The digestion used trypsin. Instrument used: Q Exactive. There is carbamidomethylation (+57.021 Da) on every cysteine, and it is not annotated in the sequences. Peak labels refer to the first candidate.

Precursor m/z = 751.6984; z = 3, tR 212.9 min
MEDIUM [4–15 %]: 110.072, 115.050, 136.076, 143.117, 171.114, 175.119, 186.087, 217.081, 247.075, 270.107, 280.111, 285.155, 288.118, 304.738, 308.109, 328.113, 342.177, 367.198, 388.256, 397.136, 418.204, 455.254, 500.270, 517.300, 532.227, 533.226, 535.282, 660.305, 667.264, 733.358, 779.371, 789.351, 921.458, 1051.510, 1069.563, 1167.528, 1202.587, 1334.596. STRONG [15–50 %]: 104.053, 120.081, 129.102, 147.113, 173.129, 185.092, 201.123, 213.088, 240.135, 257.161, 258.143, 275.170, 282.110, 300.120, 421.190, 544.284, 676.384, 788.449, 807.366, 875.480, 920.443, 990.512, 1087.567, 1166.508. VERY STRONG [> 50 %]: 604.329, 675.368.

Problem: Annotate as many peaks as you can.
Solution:
imm(M)	104.053
imm(F)	120.081
y1-H2O	129.102
internal GL-CO	143.117
y1	147.113
internal GL	171.114
a2	173.129
internal DP-CO	185.092
b2	201.123
internal DP	213.088
internal SE	217.081
b3-H2O	240.135
internal MD	247.075
y2-H2O	257.161
b3	258.143
internal ASE-H2O	270.107
y2	275.170
internal CF-CO	280.111
internal PDS-H2O	282.110
internal ASE	288.118
internal PDS	300.120
internal CF	308.109
internal DPD	328.113
y3	388.256
internal CFL	421.190
b5	500.270
y4	517.300
y10-H2O^2	535.282
y10^2	544.284
y5	604.329
b6	660.305
y6	675.368
a7	779.371
y7	788.449
b7-H2O	789.351
b7	807.366
y8	875.480
b8	920.443
y9	990.512
b9	1051.510
y10-H2O	1069.563
y10	1087.567
b10	1166.508
y11	1202.587

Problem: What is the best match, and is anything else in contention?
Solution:
* LSGLECFLMDPDSLASELQK | 99%

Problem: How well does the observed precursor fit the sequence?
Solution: With a calculated m/z of 751.6974, the error comes to +1.3 ppm.

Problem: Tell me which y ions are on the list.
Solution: y1, y2, y3, y4, y5, y6, y7, y8, y9, y10 and y11.

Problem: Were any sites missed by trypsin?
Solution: Missed sites: 0.

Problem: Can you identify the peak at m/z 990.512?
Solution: The peak at m/z 990.512 belongs to y9, i.e. the last 9 residues (DSLASELQK), charge 1+.